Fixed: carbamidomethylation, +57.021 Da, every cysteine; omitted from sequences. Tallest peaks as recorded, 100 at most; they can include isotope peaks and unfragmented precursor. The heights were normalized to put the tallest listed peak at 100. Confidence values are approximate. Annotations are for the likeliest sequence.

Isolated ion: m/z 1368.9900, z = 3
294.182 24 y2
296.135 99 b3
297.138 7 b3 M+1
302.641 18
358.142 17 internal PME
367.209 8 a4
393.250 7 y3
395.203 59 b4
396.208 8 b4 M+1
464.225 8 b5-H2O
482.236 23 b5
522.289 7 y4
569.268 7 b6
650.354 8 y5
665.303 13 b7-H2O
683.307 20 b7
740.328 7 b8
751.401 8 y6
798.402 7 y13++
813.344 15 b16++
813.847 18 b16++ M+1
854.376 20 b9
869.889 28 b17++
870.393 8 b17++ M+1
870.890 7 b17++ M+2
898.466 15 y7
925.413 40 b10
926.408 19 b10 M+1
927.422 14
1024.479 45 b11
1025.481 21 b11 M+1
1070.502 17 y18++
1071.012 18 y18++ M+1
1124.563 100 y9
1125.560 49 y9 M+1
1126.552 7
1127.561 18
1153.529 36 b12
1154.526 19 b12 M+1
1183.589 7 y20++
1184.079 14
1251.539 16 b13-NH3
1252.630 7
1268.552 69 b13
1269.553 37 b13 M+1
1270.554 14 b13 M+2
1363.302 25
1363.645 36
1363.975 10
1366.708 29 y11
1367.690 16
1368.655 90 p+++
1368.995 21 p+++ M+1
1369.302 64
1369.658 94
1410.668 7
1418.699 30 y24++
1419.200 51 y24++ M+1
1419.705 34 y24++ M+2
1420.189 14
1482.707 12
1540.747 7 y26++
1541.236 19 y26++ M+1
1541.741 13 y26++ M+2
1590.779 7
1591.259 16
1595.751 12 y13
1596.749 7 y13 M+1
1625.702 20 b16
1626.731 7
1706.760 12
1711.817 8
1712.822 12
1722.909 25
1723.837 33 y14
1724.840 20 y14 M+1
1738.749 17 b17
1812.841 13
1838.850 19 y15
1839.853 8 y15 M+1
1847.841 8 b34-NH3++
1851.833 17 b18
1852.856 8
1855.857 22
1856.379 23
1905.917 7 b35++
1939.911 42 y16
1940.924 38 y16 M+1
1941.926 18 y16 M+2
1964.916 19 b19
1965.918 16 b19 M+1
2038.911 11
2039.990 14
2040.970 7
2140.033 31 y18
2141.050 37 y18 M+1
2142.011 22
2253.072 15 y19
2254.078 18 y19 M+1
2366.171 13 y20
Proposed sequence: SHAVSSNGNAVEDPMEILITVTDQNDNKPEFTQEVFK as its M+1 isotope
Chance of being right: 90%
Alternative assignments: n/a
Modified residues: none; Calculated mass: 4102.9430 Da; Explained intensity: 75%; Protein: Cadherin-1 (CDH1, P12830); Position in protein: 232-268; Species: Homo sapiens; Observed mass: 4103.948 Da (M+1 peak)

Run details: The biological source of the sample is Homo sapiens. The sample: strain: OVISE; material: cultured cells; genotype: ARID1A mutant with tet-inducible wild-type ARID1A; treatment: doxycycline (ARID1A induction); dose: 1 µg/ml; time: 96 h; medium: RPMI 1640 with 10% fetal calf serum. Fragmented using HCD.